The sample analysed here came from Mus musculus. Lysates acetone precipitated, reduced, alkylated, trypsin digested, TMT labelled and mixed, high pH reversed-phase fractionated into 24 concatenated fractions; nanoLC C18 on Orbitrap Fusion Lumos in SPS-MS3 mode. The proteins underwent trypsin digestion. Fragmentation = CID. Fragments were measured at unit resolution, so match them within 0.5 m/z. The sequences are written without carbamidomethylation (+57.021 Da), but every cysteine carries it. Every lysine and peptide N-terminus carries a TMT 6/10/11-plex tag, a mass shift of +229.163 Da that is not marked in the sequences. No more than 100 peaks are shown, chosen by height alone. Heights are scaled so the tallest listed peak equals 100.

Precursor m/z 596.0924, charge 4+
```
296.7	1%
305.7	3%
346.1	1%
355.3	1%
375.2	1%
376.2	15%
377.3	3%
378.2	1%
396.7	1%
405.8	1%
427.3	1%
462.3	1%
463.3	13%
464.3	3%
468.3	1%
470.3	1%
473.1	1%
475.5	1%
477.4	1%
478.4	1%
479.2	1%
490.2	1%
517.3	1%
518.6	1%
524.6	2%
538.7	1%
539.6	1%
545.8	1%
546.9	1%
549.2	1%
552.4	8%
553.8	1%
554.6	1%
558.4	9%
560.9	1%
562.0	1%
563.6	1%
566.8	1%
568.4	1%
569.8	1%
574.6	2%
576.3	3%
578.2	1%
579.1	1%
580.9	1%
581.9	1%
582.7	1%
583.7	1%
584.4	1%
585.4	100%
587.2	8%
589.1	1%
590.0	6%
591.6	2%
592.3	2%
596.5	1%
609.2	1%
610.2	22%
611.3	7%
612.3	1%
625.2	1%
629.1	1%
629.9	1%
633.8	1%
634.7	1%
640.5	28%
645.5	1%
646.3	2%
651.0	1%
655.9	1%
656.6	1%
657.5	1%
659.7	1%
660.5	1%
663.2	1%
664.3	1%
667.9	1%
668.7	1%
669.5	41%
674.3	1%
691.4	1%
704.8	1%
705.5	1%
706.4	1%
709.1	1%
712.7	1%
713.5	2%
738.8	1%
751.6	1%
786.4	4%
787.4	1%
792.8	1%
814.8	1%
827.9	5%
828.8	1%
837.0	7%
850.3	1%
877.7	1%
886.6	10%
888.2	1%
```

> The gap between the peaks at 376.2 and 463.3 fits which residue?
The gap comes to 87.1. The residue that fits is serine (S), residue mass 87.0.

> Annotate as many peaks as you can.
305.7 [y3^2], 376.2 [y1], 377.3 [y1 isotope], 463.3 [y2], 464.3 [y2 isotope], 610.2 [y3], 611.3 [y3 isotope], 786.4 [b12^2], 827.9 [b13-H2O^2], 837.0 [b13^2], 886.6 [b14^2]

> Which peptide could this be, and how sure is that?
TLGVRPDDDLLFTVFSK [99%]

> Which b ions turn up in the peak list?
b12, b13 and b14.